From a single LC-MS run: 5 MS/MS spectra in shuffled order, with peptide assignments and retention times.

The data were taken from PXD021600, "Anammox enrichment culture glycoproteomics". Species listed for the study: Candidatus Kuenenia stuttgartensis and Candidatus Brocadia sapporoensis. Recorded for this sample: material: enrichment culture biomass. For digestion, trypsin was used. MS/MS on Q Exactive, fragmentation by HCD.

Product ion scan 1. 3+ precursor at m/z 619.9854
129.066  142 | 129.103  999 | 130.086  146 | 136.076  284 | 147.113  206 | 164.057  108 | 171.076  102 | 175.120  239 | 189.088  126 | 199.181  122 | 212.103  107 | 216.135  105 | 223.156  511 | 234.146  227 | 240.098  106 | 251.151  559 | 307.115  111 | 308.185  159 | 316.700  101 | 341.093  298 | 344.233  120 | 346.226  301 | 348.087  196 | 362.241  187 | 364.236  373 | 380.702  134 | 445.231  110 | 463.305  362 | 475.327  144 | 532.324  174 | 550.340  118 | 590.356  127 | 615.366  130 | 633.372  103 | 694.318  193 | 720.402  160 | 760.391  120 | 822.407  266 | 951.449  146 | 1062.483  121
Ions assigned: y1 +K (147.113); y2 +S (234.146); y3 +K (362.241); y4 +I (475.327); y5 +D (590.356); y7 +CE (822.407); y8 +E (951.449); b2 +HI (251.151); b3 +L (364.236); b4 +V (463.305); b5 +S (550.340); y1-H2O (129.103); y1-NH3 (130.086); y2-H2O (216.135); y3-H2O (344.233); y9-NH3 (1062.483); b3-H2O (346.226); b5-H2O (532.324); b6-H2O (633.372); a2 (223.156); int(ST-H2O) (171.076); int(ST) (189.088); int(CED) (348.087)
Sequence: HILVSTQQECEDIKSK
Estimated confidence: 99%
tR = 37.4 min

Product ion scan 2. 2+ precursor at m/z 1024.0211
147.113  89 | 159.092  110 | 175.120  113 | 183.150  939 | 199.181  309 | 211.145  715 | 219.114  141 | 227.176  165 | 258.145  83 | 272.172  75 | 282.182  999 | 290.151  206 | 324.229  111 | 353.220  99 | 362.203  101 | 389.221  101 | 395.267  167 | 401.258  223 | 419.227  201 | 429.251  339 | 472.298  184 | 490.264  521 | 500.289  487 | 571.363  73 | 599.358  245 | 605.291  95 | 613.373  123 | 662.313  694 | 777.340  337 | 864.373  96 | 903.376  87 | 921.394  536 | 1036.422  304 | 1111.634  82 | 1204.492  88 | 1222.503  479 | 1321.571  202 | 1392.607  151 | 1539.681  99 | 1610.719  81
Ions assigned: y1 +K (147.113); y3 +SQ (362.203); y4 +G (419.227); y5 +A (490.264); y6 +D (605.291); y7 +G (662.313); y8 +N[+0.9840] (777.340); y9 +S (864.373); y10 +G (921.394); y11 +D (1036.422); y12 +W (1222.503); y13 +V (1321.571); y14 +A (1392.607); y15 +F (1539.681); y16 +A (1610.719); b2 +LI (227.176); b3 +P (324.229); y2-NH3 (258.145); y10-H2O (903.376); y12-H2O (1204.492); a2 (199.181); int(IP-CO) (183.150); int(IP) (211.145); int(AF) (219.114); int(PIA) (282.182); int(AFA) (290.151); int(AFAV) (389.221); int(IPIA) (395.267); int(PIAF) (429.251); int(PIAFA) (500.289); int(PIAFAV) (599.358); imm. W (159.092)
Sequence: LIPIAFAVWDGSN[+0.9840]GDAGSQK
Estimated confidence: 99%
tR = 101.9 min

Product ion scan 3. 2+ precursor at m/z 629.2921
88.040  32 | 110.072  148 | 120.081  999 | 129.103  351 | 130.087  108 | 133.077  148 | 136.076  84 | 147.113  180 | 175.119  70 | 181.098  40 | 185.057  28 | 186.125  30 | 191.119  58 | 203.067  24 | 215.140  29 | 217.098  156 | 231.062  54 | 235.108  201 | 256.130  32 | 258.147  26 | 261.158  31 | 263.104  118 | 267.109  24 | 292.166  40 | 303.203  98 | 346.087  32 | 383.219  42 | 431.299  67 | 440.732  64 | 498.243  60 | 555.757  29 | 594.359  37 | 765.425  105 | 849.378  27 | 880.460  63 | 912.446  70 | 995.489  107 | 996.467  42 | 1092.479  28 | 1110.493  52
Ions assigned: y1 +K (147.113); y3 +GV (303.203); y4 +K (431.299); y5 +Y (594.359); y7 +GN (765.425); y7^2+ (383.219); y8 +D (880.460); y8^2+ (440.732); y9 +N[+0.9840] (995.489); y9^2+ (498.243); y10 +D (1110.493); y10^2+ (555.757); b2 +FD (263.104); y1-H2O (129.103); y1-NH3 (130.087); y10-H2O (1092.479); a2 (235.108); int(KG) (186.125); int(DN[+0.9840]-CO) (203.067); int(DN[+0.9840]) (231.062); int(YK) (292.166); int(DN[+0.9840]D) (346.087); imm. D (88.040); imm. F (120.081); imm. Y (136.076)
Sequence: FDN[+0.9840]DGNYKGVK
Estimated confidence: 99%
tR = 23.4 min

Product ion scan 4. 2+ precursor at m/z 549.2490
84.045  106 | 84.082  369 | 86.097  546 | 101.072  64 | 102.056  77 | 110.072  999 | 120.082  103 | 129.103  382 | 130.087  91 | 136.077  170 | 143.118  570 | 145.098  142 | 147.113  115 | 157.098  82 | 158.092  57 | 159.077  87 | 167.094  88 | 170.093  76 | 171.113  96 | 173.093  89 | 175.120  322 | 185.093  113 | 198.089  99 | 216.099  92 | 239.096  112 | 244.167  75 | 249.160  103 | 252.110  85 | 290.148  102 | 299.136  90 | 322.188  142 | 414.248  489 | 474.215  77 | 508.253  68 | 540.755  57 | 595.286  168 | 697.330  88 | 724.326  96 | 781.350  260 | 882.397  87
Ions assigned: y1 +R (175.120); y2 +F (322.188); y4 +GE (508.253); y5 +S (595.286); y6 +E (724.326); y7 +G (781.350); y8 +T (882.397); b3 +GGT (216.099); y1-NH3 (158.092); b3-H2O (198.089); b4-H2O (299.136); imm. E-H2O (84.045); imm. E (102.056); imm. F (120.082)
Sequence: GGTTGESGEFR
Estimated confidence: 99%
tR = 16.1 min

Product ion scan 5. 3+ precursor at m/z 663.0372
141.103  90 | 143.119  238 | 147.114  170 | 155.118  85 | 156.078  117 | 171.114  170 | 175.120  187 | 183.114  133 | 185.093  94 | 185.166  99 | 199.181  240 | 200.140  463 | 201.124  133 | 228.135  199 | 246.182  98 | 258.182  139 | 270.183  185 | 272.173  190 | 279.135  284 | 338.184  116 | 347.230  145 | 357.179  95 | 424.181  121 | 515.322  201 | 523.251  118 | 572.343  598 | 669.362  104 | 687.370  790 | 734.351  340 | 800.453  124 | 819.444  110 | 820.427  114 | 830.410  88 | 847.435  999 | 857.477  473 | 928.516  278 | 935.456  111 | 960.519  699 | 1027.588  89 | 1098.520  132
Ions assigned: y1 +K (147.114); y2 +V (246.182); y3 +T (347.230); y5 +PA (515.322); y6 +G (572.343); y7 +N[+0.9840] (687.370); y8 +I (800.453); y9 +G (857.477); y10 +A (928.516); y11 +V (1027.588); b2 +KA (200.140); b7 (734.351); b8 +L (847.435); b9 +I (960.519); y4-NH3^2+ (201.124); y7-H2O (669.362); b2-NH3 (183.114); b8-NH3 (830.410); a8 (819.444); int(GL-CO) (143.119); int(GL) (171.114); int(VAG) (228.135); int(DAGL) (357.179)
Sequence: KAQYDAGLIVAGIN[+0.9840]GPATVK
Estimated confidence: 99%
tR = 69.4 min